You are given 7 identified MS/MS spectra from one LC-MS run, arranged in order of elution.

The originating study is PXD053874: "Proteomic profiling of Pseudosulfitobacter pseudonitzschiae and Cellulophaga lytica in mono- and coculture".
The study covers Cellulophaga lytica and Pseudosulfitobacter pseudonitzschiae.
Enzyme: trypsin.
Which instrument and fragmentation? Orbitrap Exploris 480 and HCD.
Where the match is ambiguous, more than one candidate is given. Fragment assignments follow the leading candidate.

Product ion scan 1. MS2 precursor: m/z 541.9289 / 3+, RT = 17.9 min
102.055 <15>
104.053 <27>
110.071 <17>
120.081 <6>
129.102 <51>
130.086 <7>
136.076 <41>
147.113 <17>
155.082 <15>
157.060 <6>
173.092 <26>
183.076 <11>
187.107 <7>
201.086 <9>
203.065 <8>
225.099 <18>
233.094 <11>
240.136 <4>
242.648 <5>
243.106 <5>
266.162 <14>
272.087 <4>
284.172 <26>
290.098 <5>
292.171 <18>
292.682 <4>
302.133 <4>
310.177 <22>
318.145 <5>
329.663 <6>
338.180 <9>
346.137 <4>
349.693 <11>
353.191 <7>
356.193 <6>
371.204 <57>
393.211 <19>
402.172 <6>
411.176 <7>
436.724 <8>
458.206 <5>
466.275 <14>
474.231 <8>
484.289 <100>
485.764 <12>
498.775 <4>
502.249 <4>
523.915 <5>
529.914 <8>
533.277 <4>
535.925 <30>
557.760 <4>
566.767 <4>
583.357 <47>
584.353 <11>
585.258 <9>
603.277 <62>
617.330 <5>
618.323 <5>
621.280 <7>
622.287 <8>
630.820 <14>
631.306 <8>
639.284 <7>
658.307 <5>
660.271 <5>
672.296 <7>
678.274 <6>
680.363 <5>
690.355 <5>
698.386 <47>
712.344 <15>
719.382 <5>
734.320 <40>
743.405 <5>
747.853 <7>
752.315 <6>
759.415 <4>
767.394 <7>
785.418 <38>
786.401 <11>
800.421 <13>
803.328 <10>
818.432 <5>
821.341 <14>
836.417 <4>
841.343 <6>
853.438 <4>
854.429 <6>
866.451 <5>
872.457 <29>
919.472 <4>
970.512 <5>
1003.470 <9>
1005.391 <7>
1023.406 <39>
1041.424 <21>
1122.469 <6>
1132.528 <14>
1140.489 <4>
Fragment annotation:
147.113,y1 +K
284.172,y2 +H
371.204,y3 +S
484.289,y4 +L
242.648,y4²⁺
583.357,y5 +V
698.386,y6 +D
349.693,y6²⁺
785.418,y7 +S
393.211,y7²⁺
872.457,y8 +S
436.724,y8²⁺
1003.470,y9 +M
502.249,y9²⁺
1132.528,y10 +E
566.767,y10²⁺
630.820,y11²⁺ +K
712.344,y12²⁺ +Y
747.853,y13²⁺ +A
201.086,b2 +EA
621.280,b5 +YKE
752.315,b6 +M
1041.424,b9 +SSD
1140.489,b10 +V
129.102,y1-H2O
130.086,y1-NH3
266.162,y2-H2O
353.191,y3-H2O
466.275,y4-H2O
680.363,y6-H2O
767.394,y7-H2O
854.429,y8-H2O
557.760,y10-H2O²⁺
183.076,b2-H2O
346.137,b3-H2O
474.231,b4-H2O
603.277,b5-H2O
734.320,b6-H2O
821.341,b7-H2O
411.176,b7-H2O²⁺
1023.406,b9-H2O
1122.469,b10-H2O
102.055,a1
173.092,a2
535.925,prec-H2O³⁺
203.065,internal-SD
225.099,internal-SH
272.087,internal-SSD-H2O
290.098,internal-SSD
302.133,internal-SDV
338.180,internal-LSH
104.053,imm. M
110.071,imm. H
136.076,imm. Y
Possible peptides:
1) EAYKEMSSDVLSHK: confident

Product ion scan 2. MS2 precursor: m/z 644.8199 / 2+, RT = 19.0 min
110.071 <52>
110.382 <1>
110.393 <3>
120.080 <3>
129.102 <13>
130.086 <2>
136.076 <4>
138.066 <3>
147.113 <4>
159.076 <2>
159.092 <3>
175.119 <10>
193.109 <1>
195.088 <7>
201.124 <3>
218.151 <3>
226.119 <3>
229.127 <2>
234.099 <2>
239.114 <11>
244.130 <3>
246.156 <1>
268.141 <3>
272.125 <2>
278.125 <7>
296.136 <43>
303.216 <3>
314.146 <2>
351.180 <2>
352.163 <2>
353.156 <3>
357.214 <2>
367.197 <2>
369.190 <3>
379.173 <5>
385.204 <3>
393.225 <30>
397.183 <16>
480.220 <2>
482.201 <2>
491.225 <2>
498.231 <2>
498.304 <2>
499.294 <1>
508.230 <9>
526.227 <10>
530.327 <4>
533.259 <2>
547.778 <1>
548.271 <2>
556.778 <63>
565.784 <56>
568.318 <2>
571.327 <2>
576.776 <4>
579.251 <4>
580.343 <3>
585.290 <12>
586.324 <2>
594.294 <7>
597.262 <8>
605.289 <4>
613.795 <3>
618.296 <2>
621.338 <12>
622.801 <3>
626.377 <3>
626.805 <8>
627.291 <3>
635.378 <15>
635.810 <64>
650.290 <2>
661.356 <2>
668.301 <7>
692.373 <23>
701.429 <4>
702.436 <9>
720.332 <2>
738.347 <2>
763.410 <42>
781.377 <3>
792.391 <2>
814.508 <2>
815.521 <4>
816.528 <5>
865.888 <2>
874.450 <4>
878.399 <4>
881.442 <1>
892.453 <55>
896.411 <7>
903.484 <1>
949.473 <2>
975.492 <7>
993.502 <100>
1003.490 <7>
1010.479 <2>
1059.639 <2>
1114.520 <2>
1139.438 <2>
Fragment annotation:
175.119,y1 +R
246.156,y2 +A
393.225,y3 +F
621.338,y5 +ID
692.373,y6 +A
763.410,y7 +A
892.453,y8 +E
993.502,y9 +T
565.784,y10²⁺ +H
594.294,y11²⁺ +G
159.076,b2 +TG
296.136,b3 +H
397.183,b4 +T
526.227,b5 +E
597.262,b6 +A
668.301,b7 +A
781.377,b8 +I
896.411,b9 +D
1114.520,b11 +FA
229.127,y2-NH3
491.225,y4-NH3
874.450,y8-H2O
975.492,y9-H2O
556.778,y10-H2O²⁺
585.290,y11-H2O²⁺
278.125,b3-H2O
379.173,b4-H2O
579.251,b6-H2O
650.290,b7-H2O
878.399,b9-H2O
268.141,a3
369.190,a4
498.231,a5
635.810,prec-H2O²⁺
195.088,internal-GH
239.114,internal-HT
272.125,internal-EAA
110.071,imm. H
120.080,imm. F
Possible peptides:
1) TGHTEAAIDFAR: confident

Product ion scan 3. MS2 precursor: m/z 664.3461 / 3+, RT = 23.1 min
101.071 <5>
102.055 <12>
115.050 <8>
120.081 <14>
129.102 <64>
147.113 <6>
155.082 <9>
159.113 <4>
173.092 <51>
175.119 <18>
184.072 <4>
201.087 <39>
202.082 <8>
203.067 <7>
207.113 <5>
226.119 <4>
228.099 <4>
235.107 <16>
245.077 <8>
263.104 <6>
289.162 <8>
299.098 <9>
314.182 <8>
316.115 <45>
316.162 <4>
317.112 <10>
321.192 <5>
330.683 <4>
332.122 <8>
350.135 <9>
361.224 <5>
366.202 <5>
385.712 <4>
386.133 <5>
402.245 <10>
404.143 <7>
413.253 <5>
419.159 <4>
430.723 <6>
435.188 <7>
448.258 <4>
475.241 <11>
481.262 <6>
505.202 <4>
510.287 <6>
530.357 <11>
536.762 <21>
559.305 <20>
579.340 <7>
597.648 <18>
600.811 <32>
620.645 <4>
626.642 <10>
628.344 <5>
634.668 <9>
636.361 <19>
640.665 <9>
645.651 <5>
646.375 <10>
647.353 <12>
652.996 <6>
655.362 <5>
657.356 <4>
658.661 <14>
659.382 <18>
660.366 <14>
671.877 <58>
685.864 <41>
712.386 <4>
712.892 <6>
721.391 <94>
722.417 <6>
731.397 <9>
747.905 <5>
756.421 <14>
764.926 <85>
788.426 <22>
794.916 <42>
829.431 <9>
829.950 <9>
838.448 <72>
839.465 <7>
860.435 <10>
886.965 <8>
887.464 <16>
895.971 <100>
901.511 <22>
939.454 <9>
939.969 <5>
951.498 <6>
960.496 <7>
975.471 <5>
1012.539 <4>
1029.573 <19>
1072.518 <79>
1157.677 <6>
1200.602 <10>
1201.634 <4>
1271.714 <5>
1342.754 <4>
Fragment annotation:
175.119,y1 +R
289.162,y2 +N
402.245,y3 +I
659.382,y5 +EK
788.426,y6 +E
901.511,y7 +L
1029.573,y8 +Q
1157.677,y9 +K
579.340,y9²⁺
1271.714,y10 +N
636.361,y10²⁺
1342.754,y11 +A
671.877,y11²⁺
764.926,y13²⁺ +SV
895.971,y15²⁺ +DF
597.648,y15³⁺
960.496,y16²⁺ +E
640.665,y16³⁺
201.087,b2 +AE
316.115,b3 +D
321.192,y5-H2O²⁺
385.712,y6-H2O²⁺
1012.539,y8-NH3
712.892,y12-NH3²⁺
756.421,y13-NH3²⁺
829.950,y14-NH3²⁺
886.965,y15-H2O²⁺
887.464,y15-NH3²⁺
951.498,y16-H2O²⁺
1072.518,b10-H2O
536.762,b10-H2O²⁺
173.092,a2
658.661,prec-NH3³⁺
207.113,internal-FS-CO
235.107,internal-FS
245.077,internal-ED
263.104,internal-DF
314.182,internal-ANK
332.122,internal-DFS-H2O
350.135,internal-DFS
413.253,internal-VANK
101.071,imm. Q
102.055,imm. E
120.081,imm. F
Possible peptides:
1) AEDFSVANKQLEEKINR: confident

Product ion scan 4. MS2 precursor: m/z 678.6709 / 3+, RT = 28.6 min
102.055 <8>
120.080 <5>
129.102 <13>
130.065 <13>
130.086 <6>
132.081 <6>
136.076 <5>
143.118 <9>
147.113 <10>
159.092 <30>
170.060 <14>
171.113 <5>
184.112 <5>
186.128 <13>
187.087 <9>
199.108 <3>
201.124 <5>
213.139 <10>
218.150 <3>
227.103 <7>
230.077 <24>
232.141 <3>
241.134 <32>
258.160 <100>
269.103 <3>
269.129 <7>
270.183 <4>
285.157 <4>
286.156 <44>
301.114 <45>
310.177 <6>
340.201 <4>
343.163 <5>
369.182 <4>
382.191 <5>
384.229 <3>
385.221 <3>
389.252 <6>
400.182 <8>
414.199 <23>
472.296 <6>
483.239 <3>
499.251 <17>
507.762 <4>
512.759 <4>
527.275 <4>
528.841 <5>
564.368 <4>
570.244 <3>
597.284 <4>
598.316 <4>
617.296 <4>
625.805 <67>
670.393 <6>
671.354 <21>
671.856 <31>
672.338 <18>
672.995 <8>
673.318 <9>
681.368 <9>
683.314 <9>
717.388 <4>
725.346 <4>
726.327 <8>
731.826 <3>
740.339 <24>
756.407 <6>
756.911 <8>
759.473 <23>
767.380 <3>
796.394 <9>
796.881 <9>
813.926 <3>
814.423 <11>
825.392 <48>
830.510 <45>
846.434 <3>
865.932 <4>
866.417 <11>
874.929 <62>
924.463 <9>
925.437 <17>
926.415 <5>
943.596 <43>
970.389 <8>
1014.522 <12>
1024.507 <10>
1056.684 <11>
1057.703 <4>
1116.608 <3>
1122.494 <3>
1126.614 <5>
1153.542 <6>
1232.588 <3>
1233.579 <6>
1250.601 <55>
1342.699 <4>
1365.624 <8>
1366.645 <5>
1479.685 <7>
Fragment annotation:
147.113,y1 +K
310.177,y2 +Y
681.368,y5 +RTN
796.394,y6 +D
925.437,y7 +E
1024.507,y8 +V
512.759,y8²⁺
1153.542,y9 +E
1250.601,y10 +P
625.805,y10²⁺
1365.624,y11 +D
683.314,y11²⁺
1479.685,y12 +N
740.339,y12²⁺
796.881,y13²⁺ +I
825.392,y14²⁺ +G
874.929,y15²⁺ +V
924.463,y16²⁺ +V
286.156,b2 +WV
385.221,b3 +V
129.102,y1-H2O
130.086,y1-NH3
1232.588,y10-H2O
1233.579,y10-NH3
617.296,y10-NH3²⁺
731.826,y12-NH3²⁺
866.417,y15-NH3²⁺
767.380,b7-NH3
258.160,a2
672.995,prec-NH3³⁺
143.118,internal-GI-CO
171.113,internal-GI
199.108,internal-PE-CO
227.103,internal-PE
270.183,internal-VGI
285.157,internal-GIN
343.163,internal-IND
400.182,internal-GIND
570.244,internal-PEVED
102.055,imm. E
136.076,imm. Y
159.092,imm. W
Possible peptides:
1) WVVGINDPEVEDRTNYK: confident
Probable co-eluting peptide: DNALLASGLLNKK (2+), giving b2 230.077, b3 301.114, y3 389.252, b4 414.199, b6 598.316, y7 759.473, y8 830.510, y9 943.596, y10 1056.684

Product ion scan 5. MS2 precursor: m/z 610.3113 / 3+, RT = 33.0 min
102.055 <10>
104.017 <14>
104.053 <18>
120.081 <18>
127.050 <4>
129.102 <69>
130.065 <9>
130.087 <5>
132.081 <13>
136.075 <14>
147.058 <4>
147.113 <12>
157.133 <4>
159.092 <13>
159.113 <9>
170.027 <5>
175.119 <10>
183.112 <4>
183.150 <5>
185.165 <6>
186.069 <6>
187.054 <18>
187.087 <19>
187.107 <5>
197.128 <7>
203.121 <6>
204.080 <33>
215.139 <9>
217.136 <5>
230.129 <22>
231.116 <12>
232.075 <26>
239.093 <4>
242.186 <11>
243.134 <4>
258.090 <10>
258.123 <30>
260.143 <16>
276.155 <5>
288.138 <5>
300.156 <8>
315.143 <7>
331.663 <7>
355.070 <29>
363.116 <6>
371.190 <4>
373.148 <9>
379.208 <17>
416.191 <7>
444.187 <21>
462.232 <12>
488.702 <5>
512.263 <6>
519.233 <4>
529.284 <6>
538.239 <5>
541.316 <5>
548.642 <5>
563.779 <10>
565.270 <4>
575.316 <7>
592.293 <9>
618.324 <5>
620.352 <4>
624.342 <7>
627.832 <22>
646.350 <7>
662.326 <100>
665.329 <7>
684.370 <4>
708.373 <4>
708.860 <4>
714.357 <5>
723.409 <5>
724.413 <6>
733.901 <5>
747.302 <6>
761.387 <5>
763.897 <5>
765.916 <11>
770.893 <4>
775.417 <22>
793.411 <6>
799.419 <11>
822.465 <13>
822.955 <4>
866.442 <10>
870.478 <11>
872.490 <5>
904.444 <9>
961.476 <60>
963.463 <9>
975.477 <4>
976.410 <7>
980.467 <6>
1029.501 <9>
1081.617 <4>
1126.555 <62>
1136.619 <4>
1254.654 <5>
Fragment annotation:
147.113,y1 +K
276.155,y2 +E
462.232,y3 +W
575.316,y4 +I
646.350,y5 +A
866.442,y7 +GY
1029.501,y8 +Y
1126.555,y9 +P
563.779,y9²⁺
1254.654,y10 +K
627.832,y10²⁺
684.370,y11²⁺ +I
733.901,y12²⁺ +V
799.419,y13²⁺ +M
232.075,b2 +GC[+71.0371]
363.116,b3 +M
963.463,b8
592.293,b10²⁺ +GY
129.102,y1-H2O
130.087,y1-NH3
204.080,a2
665.329,internal-PYGYAI
102.055,imm. E
104.053,imm. M
136.075,imm. Y
159.092,imm. W
Possible peptides:
1) GC[+71.0371]MVIKPYGYAIWEK: probable

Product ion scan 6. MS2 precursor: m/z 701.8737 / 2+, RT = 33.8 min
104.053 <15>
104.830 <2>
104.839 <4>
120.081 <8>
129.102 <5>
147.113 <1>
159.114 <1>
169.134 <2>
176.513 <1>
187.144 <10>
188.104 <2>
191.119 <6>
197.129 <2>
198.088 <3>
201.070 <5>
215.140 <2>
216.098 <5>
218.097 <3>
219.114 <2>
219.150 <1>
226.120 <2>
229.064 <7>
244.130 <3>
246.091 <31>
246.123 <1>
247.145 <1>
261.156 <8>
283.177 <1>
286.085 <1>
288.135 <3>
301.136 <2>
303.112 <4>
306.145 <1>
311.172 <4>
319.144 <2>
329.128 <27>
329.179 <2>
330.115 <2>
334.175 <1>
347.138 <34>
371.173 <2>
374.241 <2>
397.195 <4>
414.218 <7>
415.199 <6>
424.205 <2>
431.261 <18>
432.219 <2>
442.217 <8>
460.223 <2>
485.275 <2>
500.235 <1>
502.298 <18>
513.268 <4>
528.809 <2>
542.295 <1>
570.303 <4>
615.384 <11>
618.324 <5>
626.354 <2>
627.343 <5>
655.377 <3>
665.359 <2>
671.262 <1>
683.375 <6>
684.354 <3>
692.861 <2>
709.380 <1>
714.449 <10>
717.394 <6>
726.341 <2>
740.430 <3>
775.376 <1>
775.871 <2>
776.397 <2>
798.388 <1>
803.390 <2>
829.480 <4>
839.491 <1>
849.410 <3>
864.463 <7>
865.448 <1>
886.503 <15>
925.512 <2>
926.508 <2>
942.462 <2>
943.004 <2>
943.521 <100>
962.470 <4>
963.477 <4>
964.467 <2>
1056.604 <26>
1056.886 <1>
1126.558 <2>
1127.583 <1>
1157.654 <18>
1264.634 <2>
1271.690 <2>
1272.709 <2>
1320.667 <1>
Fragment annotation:
147.113,y1 +K
261.156,y2 +N
374.241,y3 +L
431.261,y4 +G
502.298,y5 +A
615.384,y6 +L
714.449,y7 +V
829.480,y8 +D
886.503,y9 +G
943.521,y10 +G
1056.604,y11 +I
528.809,y11²⁺
1157.654,y12 +T
1271.690,y13 +N
246.091,b2 +MN
347.138,b3 +T
460.223,b4 +I
129.102,y1-H2O
244.130,y2-NH3
485.275,y5-NH3
925.512,y10-H2O
627.343,y13-H2O²⁺
229.064,b2-NH3
329.128,b3-H2O
330.115,b3-NH3
442.217,b4-H2O
218.097,a2
319.144,a3
692.861,prec-H2O²⁺
187.144,internal-TI-CO
188.104,internal-NT-CO
197.129,internal-TI-H2O
198.088,internal-NT-H2O
215.140,internal-TI
216.098,internal-NT
311.172,internal-NTI-H2O
329.179,internal-NTI
104.053,imm. M
926.508,y10-H2O iso1
Possible peptides:
1) MNTIGGDVLAGLNK: confident
Probable co-eluting peptide: VGDKVQLVGDDLFVTNVER (3+), giving y5 618.324, y6 717.394, b7 740.430, y7 864.463

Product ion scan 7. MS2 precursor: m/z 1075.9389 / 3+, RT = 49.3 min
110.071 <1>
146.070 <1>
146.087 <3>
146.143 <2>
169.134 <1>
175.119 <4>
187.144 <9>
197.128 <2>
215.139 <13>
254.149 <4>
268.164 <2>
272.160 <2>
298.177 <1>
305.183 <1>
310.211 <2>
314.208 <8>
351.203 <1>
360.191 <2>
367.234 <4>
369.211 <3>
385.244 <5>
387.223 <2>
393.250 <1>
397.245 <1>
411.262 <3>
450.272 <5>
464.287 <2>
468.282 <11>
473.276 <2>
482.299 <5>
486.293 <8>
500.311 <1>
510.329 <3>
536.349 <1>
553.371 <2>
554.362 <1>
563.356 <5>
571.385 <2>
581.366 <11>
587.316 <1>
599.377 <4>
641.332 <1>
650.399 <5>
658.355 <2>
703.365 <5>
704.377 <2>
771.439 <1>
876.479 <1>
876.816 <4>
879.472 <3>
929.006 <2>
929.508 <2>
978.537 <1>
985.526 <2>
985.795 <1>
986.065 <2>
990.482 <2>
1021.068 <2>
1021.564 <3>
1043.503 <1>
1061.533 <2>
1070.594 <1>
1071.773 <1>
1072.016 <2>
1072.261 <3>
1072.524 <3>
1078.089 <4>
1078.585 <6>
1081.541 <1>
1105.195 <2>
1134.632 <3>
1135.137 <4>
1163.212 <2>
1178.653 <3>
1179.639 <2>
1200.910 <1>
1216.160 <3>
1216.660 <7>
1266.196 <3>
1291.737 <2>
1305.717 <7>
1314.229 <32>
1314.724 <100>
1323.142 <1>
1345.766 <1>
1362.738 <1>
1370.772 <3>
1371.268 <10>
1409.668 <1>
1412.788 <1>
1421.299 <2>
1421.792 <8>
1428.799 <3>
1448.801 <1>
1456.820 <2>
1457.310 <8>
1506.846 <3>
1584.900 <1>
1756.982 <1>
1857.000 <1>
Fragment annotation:
175.119,y1 +R
650.399,y5
879.472,y7 +ND
978.537,y8 +V
1178.653,y10 +VT
1291.737,y11 +L
1428.799,y12 +H
1584.900,y14 +GV
1857.000,y17 +TGN
929.006,y17²⁺
1021.068,y19²⁺ +AL
1078.089,y20²⁺ +N
1134.632,y21²⁺ +L
1216.160,y22²⁺ +Y
1314.229,y24²⁺ +PV
1370.772,y25²⁺ +L
1421.299,y26²⁺ +T
1456.820,y27²⁺ +A
215.139,b2 +TL
314.208,b3 +V
385.244,b4 +A
486.293,b5 +T
599.377,b6 +L
1305.717,y24-NH3²⁺
1412.788,y26-NH3²⁺
197.128,b2-H2O
367.234,b4-H2O
468.282,b5-H2O
581.366,b6-H2O
187.144,a2
571.385,a6
254.149,internal-VAT-H2O
272.160,internal-VAT
310.211,internal-LPV
360.191,internal-PVY
411.262,internal-TLPV
473.276,internal-LPVY
587.316,internal-PVYLN
658.355,internal-PVYLNA
110.071,imm. H
929.508,y17²⁺ iso1
1021.564,y19²⁺ iso1
1078.585,y20²⁺ iso1
1135.137,y21²⁺ iso1
1216.660,y22²⁺ iso1
Possible peptides:
1) TLVATLPVYLNALTGNGVHLVTVNDYLAKR: confident